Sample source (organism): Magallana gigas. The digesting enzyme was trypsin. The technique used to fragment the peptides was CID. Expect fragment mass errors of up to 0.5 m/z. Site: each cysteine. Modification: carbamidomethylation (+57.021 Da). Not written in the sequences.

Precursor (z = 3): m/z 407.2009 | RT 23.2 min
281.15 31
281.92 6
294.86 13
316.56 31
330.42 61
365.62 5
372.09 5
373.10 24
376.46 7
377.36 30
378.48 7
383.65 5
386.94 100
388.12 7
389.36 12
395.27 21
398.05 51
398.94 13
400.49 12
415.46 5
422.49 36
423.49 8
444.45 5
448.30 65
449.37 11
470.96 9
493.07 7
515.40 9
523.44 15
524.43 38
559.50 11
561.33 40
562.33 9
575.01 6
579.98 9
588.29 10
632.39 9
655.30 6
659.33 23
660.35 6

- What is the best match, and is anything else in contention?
  GRDCVAIASDR
Probability: 99%

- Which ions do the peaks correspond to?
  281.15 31 y5++
281.92 6 none
294.86 13 b5++
316.56 31 y6++
330.42 61 b6++
365.62 5 none
372.09 5 none
373.10 24 none
376.46 7 none
377.36 30 y3
378.48 7 y3 13C
383.65 5 none
386.94 100 b7++
388.12 7 none
389.36 12 none
395.27 21 none
398.05 51 none
398.94 13 none
400.49 12 none
415.46 5 none
422.49 36 b8++
423.49 8 none
444.45 5 none
448.30 65 y4
449.37 11 y4 13C
470.96 9 none
493.07 7 none
515.40 9 none
523.44 15 b10++
524.43 38 none
559.50 11 none
561.33 40 y5
562.33 9 y5 13C
575.01 6 none
579.98 9 none
588.29 10 b5
632.39 9 y6
655.30 6 none
659.33 23 b6
660.35 6 b6 13C

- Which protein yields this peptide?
  Proteasome subunit beta (A0A8W8MB27), residues 16 to 26; it is shared, with other genes numbering 1.

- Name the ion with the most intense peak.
  At m/z 386.94 the ion is b7++, which denotes the first 7 residues (GRDCVAI), charge 2+.